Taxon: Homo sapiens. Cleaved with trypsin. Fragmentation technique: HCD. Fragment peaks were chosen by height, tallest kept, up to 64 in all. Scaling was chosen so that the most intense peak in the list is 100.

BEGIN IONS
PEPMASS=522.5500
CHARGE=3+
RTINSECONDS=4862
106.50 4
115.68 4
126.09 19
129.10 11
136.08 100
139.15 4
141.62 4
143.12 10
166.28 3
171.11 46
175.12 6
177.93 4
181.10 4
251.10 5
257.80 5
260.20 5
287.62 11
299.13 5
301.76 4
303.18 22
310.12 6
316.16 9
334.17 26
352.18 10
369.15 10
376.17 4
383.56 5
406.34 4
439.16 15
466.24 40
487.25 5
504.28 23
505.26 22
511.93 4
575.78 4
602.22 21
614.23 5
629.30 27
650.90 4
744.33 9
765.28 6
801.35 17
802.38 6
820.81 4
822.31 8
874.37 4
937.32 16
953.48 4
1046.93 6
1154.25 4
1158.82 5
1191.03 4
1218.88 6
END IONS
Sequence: N[Deamidated]GHEYYGDYYQR
P(correct): 99%
Modifications: deamidation on N1
Molecular formula: C70H88N18O24
Calculated mass: 1564.6219 Da
Explained intensity: 47%
Backbone bonds with an ion: 9 of 11
Species: Homo sapiens
Fragment assignments:
- y1 +R, 175.12
- y2 +Q, 303.18
- y3 +Y, 466.24
- y4 +Y, 629.30
- y5 +D, 744.33
- y6 +G, 801.35
- b3 +N[Deamidated]GH, 310.12
- b4 +E, 439.16
- b5 +Y, 602.22
- b6 +Y, 765.28
- b7 +G, 822.31
- b8 +D, 937.32
- imm(Y), 136.08